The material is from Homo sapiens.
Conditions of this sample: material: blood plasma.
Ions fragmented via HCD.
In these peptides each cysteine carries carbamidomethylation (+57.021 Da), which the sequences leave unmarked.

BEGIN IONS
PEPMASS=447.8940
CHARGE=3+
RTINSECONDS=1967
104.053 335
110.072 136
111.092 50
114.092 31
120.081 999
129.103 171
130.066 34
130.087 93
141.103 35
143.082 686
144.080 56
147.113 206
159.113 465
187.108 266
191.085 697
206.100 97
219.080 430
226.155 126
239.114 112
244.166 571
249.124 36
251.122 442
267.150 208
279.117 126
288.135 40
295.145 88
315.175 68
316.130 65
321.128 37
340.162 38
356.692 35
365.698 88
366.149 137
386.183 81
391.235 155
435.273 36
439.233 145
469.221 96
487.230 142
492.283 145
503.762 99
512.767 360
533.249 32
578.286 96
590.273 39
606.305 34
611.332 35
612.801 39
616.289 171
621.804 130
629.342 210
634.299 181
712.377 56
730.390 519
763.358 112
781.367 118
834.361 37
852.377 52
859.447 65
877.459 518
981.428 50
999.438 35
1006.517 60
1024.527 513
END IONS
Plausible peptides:
1) VSMFFTHTFPK, confident
Mods: none
Protein: Histidine-rich glycoprotein (HRG, P04196)
Stretches of unproven order: none
Matched peaks: 104.053 (Imm-M) | 110.072 (Imm-H) | 120.081 (Imm-F) | 129.103 (y1-18) | 130.087 (y1-17) | 147.113 (y1) | 159.113 (a2) | 187.108 (b2) | 191.085 (int(SM-28)) | 219.080 (int(SM)) | 226.155 (y2-18) | 239.114 (int(TH)) | 244.166 (y2) | 249.124 (int(FT)) | 251.122 (int(MF-28)) | 267.150 (int(FF-28)) | 279.117 (int(MF)) | 295.145 (int(FF)) | 315.175 (y5^2) | 340.162 (int(THT)) | 356.692 (y6-18^2) | 365.698 (y6^2) | 366.149 (int(SMF)) | 386.183 (int(FTH)) | 391.235 (y3) | 439.233 (y7^2) | 487.230 (int(FTHT)) | 492.283 (y4) | 503.762 (y8-18^2) | 512.767 (y8^2) | 533.249 (int(FFTH)) | 578.286 (y9^2) | 611.332 (y5-18) | 612.801 (y10-18^2) | 621.804 (y10^2) | 629.342 (y5) | 712.377 (y6-18) | 730.390 (y6) | 859.447 (y7-18) | 877.459 (y7) | 1006.517 (y8-18) | 1024.527 (y8)